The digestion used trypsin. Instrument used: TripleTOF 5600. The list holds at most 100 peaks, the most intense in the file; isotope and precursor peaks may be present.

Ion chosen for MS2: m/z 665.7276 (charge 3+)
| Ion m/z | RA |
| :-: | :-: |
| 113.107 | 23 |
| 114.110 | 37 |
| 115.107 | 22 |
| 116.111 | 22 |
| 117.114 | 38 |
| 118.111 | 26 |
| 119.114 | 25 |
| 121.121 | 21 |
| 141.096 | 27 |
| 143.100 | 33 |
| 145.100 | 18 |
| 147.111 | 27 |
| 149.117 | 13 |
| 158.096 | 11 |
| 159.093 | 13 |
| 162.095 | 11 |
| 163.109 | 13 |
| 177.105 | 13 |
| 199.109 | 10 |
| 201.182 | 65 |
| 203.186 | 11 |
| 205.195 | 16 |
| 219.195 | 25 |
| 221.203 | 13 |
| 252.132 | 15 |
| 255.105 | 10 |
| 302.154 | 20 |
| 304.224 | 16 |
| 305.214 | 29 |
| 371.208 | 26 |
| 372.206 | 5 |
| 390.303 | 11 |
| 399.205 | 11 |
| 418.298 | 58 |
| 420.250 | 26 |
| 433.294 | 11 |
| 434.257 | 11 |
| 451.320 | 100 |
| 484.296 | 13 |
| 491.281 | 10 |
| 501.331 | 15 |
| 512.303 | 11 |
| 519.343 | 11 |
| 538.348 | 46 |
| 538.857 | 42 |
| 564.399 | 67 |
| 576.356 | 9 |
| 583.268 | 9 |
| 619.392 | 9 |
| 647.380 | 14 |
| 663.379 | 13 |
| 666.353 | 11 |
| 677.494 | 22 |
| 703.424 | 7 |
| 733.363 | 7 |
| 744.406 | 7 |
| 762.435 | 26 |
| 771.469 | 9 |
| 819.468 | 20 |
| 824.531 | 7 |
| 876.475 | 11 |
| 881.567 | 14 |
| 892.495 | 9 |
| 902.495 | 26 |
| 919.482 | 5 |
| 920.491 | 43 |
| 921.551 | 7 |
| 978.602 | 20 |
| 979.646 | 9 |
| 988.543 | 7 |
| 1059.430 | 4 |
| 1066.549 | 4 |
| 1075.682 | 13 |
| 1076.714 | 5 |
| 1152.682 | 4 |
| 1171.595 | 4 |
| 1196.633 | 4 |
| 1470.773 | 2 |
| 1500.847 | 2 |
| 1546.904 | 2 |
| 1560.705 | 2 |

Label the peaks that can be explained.
- y1 +K[iTRAQ8plex], 451.320
- y2 +L, 564.399
- y3 +L, 677.494
- y5 +GF, 881.567
- y7 +PP, 1075.682
- y7 2+, 538.348
- b1 +[iTRAQ8plex]-L, 418.298
- b2 +T, 519.343
- b3 +G, 576.356
- b5 +AD, 762.435
- b6 +G, 819.468
- b7 +T, 920.491
- b2-H2O, 501.331
- b5-H2O, 744.406
- b7-H2O, 902.495
- a1, 390.303
- int(PPG), 252.132
- int(PPGF), 399.205
- whole tag, 305.214
- reporter ion, 113.107
- reporter ion, 114.110
- reporter ion, 115.107
- reporter ion, 116.111
- reporter ion, 117.114
- reporter ion, 118.111
- reporter ion, 119.114
- reporter ion, 121.121

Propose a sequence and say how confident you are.
  [iTRAQ8plex]-LTGADGTPPGFLLK[iTRAQ8plex] (0.99)

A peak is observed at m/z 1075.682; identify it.
Ion y7 is the peak at m/z 1075.682: the last 7 residues (PPGFLLK), charge 1+.

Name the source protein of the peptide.
Mitochondrial 2-oxoglutarate/malate carrier protein (SLC25A11, Q02978), residues 109 to 122.

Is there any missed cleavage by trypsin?
Missed cleavages: none.